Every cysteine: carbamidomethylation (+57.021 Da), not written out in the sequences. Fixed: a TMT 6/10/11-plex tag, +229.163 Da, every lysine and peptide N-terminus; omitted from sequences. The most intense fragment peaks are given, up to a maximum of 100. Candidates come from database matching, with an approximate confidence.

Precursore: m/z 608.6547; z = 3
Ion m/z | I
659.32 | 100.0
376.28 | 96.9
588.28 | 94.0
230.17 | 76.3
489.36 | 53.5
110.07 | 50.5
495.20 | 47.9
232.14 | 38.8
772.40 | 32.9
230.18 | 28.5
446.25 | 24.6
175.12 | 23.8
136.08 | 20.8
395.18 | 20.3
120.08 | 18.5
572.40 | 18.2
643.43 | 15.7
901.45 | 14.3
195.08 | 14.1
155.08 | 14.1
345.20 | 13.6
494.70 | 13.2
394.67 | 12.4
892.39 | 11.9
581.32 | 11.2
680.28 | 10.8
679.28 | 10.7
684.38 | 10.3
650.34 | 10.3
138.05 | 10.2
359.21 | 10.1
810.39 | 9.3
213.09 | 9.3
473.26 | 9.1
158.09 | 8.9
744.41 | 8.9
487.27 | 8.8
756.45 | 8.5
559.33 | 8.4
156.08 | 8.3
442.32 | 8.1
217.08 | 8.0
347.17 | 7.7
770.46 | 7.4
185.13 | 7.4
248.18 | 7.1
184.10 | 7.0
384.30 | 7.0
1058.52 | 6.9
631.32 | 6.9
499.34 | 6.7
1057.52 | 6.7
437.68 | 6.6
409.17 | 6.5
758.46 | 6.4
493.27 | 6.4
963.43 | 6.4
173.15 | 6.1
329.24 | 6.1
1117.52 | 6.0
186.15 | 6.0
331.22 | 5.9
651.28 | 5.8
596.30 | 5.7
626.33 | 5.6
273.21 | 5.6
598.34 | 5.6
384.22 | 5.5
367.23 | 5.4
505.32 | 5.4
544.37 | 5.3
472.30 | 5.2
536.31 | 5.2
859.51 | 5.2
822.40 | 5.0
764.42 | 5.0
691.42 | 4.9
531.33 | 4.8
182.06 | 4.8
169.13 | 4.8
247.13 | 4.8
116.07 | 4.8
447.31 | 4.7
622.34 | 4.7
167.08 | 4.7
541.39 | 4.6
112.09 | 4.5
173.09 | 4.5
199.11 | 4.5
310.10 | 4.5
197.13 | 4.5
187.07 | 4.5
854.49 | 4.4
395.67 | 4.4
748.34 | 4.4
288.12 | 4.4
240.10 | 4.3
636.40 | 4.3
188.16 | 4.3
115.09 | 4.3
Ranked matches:
1) DQDAIETDAM(+15.99)IK [confident, 99%]
Chemical formula: C71[13C]8H132N16[15N]2O28S
Monoisotopic mass: 1822.9388 Da
Precursor mass error: +1.9 ppm
Intensity explained: 42%
Cleavages seen: 10 of 11
Peak annotations: {"230.17": "intact tag", "288.12": "internal TDA", "345.20": "b1", "376.28": "y1", "473.26": "b2", "489.36": "y2", "572.40": "y3-CH4SO", "588.28": "b3", "631.32": "a4", "636.40": "y3", "643.43": "y4-CH4SO", "659.32": "b4", "744.41": "a5", "758.46": "y5-CH4SO", "772.40": "b5", "859.51": "y6-CH4SO", "901.45": "b6", "1117.52": "b8"}

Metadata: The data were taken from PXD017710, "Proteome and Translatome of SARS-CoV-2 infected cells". Source species: Homo sapiens. Methanol/chloroform precipitation, urea lysis, LysC/trypsin digestion, C18 SepPak desalting, TMT labelling, pooling, high-pH reversed-phase fractionation (8 fractions); Q Exactive HF. Sample details: run type: fraction series; material: cells; fraction: 2. Digestion of the proteins employed trypsin. How were the spectra acquired? On Q Exactive HF, using HCD.